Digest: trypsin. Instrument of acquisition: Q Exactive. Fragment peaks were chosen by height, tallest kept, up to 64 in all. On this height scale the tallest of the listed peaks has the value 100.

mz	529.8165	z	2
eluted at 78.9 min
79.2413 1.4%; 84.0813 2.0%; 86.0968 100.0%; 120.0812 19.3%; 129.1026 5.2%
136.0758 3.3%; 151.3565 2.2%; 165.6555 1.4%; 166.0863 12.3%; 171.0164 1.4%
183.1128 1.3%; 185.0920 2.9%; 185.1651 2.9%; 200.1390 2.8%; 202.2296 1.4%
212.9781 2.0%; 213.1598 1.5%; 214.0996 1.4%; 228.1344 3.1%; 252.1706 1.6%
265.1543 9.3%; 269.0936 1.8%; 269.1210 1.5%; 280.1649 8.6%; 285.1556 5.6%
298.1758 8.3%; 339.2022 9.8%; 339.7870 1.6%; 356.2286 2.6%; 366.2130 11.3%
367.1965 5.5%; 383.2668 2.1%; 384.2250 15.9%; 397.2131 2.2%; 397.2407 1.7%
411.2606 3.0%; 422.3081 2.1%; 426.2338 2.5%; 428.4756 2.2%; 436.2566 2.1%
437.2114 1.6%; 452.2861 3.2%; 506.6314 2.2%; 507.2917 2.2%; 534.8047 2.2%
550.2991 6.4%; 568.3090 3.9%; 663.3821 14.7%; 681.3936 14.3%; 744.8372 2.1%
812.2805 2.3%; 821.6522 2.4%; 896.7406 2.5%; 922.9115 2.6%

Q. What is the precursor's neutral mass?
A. Neutral mass: 1057.618 Da; formula: (m/z − 1.00728) × 2.

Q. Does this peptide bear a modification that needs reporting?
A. No modification to report.

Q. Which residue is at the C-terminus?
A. Phenylalanine, symbol F.

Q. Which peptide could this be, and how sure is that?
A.
1. QVGVPSIIVF | 99%

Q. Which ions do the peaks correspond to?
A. 166.0863 = y1 | 265.1543 = y2 | 228.1344 = b2 | 285.1556 = b3 | 384.2250 = b4 | 568.3090 = b6 | 681.3936 = b7 | 366.2130 = b4-H2O | 367.1965 = b4-NH3 | 550.2991 = b6-H2O | 663.3821 = b7-H2O | 200.1390 = a2 | 356.2286 = a4 | 185.0920 = int. PS | 185.1651 = int. IV-CO | 213.1598 = int. IV | 280.1649 = int. PSI-H2O | 298.1758 = int. PSI | 411.2606 = int. PSII | 86.0968 = imm. L/I | 120.0812 = imm. F

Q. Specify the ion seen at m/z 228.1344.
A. The signal at m/z 228.1344 corresponds to b2, namely the first 2 residues (QV), charge 1+.